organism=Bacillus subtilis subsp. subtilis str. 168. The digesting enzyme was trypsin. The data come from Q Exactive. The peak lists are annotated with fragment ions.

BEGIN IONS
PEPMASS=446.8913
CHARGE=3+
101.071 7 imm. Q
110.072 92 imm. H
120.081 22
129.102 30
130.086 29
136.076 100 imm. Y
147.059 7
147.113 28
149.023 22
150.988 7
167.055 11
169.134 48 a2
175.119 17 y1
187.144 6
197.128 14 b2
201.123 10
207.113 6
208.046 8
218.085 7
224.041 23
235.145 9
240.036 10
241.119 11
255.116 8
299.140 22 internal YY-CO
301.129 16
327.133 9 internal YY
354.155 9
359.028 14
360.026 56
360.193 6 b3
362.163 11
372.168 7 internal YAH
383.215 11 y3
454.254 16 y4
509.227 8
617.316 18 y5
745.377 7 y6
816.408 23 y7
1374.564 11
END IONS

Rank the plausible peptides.
- PVYYAQYAHAR | high

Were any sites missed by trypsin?
No.

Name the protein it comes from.
Arginine--tRNA ligase (argS, P46906), residues 433 to 443.

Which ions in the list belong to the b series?
b2 and b3.